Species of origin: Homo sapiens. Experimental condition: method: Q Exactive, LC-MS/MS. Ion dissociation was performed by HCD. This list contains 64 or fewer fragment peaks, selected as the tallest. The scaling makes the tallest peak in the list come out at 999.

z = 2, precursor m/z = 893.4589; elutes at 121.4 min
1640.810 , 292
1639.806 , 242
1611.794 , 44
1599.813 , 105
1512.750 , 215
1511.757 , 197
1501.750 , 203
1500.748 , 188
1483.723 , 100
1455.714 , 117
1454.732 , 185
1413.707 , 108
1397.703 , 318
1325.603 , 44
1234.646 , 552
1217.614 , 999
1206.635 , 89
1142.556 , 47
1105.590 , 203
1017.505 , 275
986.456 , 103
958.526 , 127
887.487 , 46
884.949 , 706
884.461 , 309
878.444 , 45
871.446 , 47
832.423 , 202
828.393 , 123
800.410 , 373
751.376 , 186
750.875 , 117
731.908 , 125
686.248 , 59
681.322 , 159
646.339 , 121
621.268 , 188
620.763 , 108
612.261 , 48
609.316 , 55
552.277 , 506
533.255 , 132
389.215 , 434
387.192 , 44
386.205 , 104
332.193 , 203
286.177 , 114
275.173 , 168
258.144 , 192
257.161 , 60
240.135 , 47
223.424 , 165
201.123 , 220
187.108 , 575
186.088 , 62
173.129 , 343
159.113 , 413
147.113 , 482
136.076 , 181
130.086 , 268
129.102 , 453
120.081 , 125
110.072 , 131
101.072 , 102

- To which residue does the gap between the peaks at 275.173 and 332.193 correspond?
  With a residue mass of 57.021, glycine (G) matches the gap of 57.020.

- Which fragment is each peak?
  101.072 immonium Q | 120.081 immonium F | 129.102 y_1-H2O | 130.086 y_1-NH3 | 136.076 immonium Y | 147.113 y_1 | 159.113 a_2 | 186.088 int. GQ | 187.108 b_2 | 257.161 y_2-H2O | 258.144 y_2-NH3 | 275.173 y_2 | 286.177 b_3 | 332.193 y_3 | 389.215 y_4 | 552.277 y_5 | 609.316 b_12-NH3^2+ | 681.322 y_6 | 750.875 y_14^2+ | 751.376 y_14^2+ 13C | 800.410 y_15^2+ | 828.393 y_7 | 884.461 precursor-H2O^2+ | 884.949 precursor-NH3^2+ | 887.487 b_9 | 958.526 b_10 | 986.456 y_9 | 1105.590 b_11 | 1142.556 y_10 | 1217.614 b_12-NH3 | 1234.646 b_12 | 1397.703 b_13 | 1413.707 y_13 | 1454.732 b_14 | 1483.723 y_14-NH3 | 1500.748 y_14 | 1501.750 y_14 13C | 1511.757 b_15 | 1512.750 b_15 13C | 1599.813 y_15 | 1639.806 b_16 | 1640.810 b_16 13C

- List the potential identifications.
  SVVSGTLRSAFEYGGQK (prob. 99%)